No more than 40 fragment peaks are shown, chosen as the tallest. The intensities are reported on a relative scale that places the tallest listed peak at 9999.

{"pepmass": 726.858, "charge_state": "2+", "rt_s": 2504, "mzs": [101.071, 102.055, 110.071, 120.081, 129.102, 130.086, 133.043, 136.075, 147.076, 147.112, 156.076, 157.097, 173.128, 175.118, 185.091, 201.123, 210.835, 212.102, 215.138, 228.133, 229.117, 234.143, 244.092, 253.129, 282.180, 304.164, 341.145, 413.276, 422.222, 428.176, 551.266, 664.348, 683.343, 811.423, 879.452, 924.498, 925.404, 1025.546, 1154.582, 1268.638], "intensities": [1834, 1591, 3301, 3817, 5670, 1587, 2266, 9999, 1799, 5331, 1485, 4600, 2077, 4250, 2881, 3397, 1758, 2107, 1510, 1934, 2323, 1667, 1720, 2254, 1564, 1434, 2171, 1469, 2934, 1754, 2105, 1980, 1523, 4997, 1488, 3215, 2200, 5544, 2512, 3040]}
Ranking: {"SPNETLFLESTSK": "strong"}
Molecular formula: C63H101N15O24 | Calculated mass: 1451.7144 Da | Intensity explained: 58% | Backbone bonds with an ion: 11 of 12 | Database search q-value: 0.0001 | Neutral mass: 1451.701 Da | Specificity: one end was not made by the enzyme | Order not fixed by the main ion series: S10-T11
Marked peaks: immonium E 102.055, immonium F 120.081, y1-H2O 129.102, y1-NH3 130.086, y1 147.112, a2 157.097, b2 185.091, internal PN 212.102, internal TL 215.138, y2 234.143, internal NE 244.092, internal PNE 341.145, y4 422.222, b4 428.176, y5 551.266, y6 664.348, y12++ 683.343, y7 811.423, y8 924.498, y9 1025.546, y10 1154.582, y11 1268.638

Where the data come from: The biological source of the sample is Actinia fragacea. Conditions of this sample: extract: SDT buffer protein extract, trypsin digest. The proteins had been digested by trypsin. The mass spectrometer used was Q Exactive HF, with HCD as the fragmentation method.